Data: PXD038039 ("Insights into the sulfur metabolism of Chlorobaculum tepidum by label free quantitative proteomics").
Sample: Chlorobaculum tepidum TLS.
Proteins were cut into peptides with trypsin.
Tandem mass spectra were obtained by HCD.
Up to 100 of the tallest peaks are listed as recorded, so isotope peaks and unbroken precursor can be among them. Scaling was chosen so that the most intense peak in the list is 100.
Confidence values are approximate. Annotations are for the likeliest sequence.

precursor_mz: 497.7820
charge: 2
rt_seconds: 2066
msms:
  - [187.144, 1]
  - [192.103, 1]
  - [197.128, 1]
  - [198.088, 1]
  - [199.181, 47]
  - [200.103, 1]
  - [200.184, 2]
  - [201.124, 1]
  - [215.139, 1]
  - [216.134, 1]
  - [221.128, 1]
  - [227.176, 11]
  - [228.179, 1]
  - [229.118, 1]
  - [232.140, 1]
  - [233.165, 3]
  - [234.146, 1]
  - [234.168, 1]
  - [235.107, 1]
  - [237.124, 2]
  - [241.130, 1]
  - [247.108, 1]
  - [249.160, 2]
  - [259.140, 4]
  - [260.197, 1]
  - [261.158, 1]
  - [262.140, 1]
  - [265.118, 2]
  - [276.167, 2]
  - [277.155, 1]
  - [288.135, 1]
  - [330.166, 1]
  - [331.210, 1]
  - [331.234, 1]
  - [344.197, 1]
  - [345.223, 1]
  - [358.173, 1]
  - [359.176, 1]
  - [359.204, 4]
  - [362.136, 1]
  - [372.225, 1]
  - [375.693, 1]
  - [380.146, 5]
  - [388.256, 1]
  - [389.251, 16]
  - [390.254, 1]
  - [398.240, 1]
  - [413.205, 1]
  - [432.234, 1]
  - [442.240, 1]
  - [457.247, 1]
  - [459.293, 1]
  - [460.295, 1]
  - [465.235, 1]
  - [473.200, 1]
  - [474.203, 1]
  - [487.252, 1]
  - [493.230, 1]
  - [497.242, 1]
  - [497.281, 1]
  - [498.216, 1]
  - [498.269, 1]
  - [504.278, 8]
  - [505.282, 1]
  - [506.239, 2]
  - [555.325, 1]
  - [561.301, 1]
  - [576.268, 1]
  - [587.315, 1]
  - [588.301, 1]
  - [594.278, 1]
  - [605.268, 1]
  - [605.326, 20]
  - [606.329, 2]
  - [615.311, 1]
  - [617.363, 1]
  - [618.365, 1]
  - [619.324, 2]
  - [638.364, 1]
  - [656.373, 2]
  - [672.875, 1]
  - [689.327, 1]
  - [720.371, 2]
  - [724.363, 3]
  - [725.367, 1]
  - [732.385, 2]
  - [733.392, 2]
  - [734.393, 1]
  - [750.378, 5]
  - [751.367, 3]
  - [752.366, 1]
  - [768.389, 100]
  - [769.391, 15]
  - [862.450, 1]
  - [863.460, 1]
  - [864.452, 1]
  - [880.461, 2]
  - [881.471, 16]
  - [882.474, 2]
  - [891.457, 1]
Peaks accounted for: 276.167 -> y2 +TR; 389.251 -> y3 +I; 504.278 -> y4 +D; 605.326 -> y5 +T; 768.389 -> y6 +Y; 881.471 -> y7 +I; 227.176 -> b2 +II; 259.140 -> y2-NH3; 487.252 -> y4-NH3; 587.315 -> y5-H2O; 750.378 -> y6-H2O; 751.367 -> y6-NH3; 375.693 -> y6-H2O^2; 863.460 -> y7-H2O; 864.452 -> y7-NH3; 432.234 -> y7-H2O^2; 372.225 -> b3-H2O; 588.301 -> b5-H2O; 199.181 -> a2; 187.144 -> int(IT-CO); 197.128 -> int(IT-H2O); 201.124 -> int(DI-CO); 215.139 -> int(IT); 229.118 -> int(DI); 237.124 -> int(YT-CO); 247.108 -> int(YT-H2O); 249.160 -> int(IY-CO); 265.118 -> int(YT); 277.155 -> int(IY); 330.166 -> int(TDI); 362.136 -> int(YTD-H2O); 380.146 -> int(YTD); 493.230 -> int(IYTD); 200.184 -> a2 iso1; 228.179 -> b2 iso1; 390.254 -> y3 iso1; 505.282 -> y4 iso1; 606.329 -> y5 iso1; 752.366 -> y6-NH3 iso1; 769.391 -> y6 iso1; 882.474 -> y7 iso1
Possible sequences:
- IIYTDITR (confident)
Modified residues: none
Error: -0.0 ppm
Bond coverage: 6 of 7
Protein: 1-(5-phosphoribosyl)-5-[(5-phosphoribosylamino)methylideneamino] imidazole-4-carboxamide isomerase (hisA, Q8KF55)
Location: 164-171
Species: Chlorobaculum tepidum
Probably mixed in: IFDSAAGAIK, 2+, precursor 496.77. Ions: 260.197 -> y2; 261.158 -> b2; 331.234 -> y3; 388.256 -> y4; 459.293 -> y5; 617.363 -> y7; 732.385 -> y8